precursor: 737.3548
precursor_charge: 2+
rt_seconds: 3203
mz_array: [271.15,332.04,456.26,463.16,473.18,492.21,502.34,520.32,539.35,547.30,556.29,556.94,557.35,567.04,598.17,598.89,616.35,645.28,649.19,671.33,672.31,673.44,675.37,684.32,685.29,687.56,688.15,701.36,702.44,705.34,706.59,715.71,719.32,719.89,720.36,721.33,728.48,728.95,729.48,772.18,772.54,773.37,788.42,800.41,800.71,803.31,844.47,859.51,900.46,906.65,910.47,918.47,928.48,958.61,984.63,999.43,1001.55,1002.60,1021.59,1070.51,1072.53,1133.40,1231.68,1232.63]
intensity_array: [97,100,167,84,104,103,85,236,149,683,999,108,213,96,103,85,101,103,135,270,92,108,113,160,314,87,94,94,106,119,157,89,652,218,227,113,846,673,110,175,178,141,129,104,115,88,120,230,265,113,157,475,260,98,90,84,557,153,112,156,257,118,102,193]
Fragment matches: 556.29 (y5); 671.33 (y6); 772.54 (y7); 900.46 (y8); 1001.55 (y9); 1072.53 (y10); 271.15 (b3); 473.18 (b5); 702.44 (b7); 803.31 (b8); 918.47 (b9); 456.26 (b5-NH3); 684.32 (b7-H2O); 685.29 (b7-NH3); 728.48 (parent-H2O++); 672.31 (y6 iso1); 1002.60 (y9 iso1)
Putative peptide: VGNMATQTDPLNGR
Estimated probability: 0.99
Modified residues: none
Formula: C59H100N20O22S
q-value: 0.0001
Organism: Prymnesium parvum
Observed mass: 1472.695 Da

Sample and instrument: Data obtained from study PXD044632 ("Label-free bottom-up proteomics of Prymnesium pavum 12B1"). Taxonomy: Prymnesium parvum. Protein digestion was performed with trypsin. Acquired on Orbitrap Fusion with CID. Expect fragment mass errors of up to 0.5 m/z.